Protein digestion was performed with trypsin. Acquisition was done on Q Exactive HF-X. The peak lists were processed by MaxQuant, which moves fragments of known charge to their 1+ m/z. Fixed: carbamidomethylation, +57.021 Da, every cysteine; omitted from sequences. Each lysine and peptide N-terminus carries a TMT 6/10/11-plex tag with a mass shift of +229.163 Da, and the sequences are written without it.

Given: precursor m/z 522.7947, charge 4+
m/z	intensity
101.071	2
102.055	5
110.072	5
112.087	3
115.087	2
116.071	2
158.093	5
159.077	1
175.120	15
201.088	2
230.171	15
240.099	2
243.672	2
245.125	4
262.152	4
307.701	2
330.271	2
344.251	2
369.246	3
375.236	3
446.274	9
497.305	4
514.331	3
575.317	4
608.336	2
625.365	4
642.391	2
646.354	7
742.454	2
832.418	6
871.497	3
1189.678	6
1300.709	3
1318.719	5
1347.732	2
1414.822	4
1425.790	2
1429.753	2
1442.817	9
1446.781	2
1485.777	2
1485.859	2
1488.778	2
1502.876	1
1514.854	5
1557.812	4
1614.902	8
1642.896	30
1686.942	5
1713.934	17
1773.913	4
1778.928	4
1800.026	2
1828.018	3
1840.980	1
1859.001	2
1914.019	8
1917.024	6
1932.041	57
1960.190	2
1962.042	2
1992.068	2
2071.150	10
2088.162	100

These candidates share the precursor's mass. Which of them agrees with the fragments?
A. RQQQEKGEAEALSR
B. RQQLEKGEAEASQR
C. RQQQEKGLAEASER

A, that is, RQQQEKGEAEALSR. Count of matched b and y ions: 15 for A, 5 for B and 8 for C.

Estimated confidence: 99%
Annotated peaks:
  101.071 immonium Q
  102.055 immonium E
  112.087 immonium R-NH3
  158.093 y1-NH3
  175.120 y1
  230.171 cleaved tag
  245.125 y2-NH3
  262.152 y2
  375.236 y3
  446.274 y4
  497.305 b2-NH3
  514.331 b2
  575.317 y5
  625.365 b3-NH3
  642.391 b3
  646.354 y6
  832.418 y8
  1189.678 y9
  1300.709 y10-H2O
  1318.719 y10
  1414.822 a8
  1425.790 b8-NH3
  1429.753 y11-NH3
  1442.817 b8
  1446.781 y11
  1557.812 y12-NH3
  1614.902 a10
  1642.896 b10
  1713.934 b11
  2088.162 p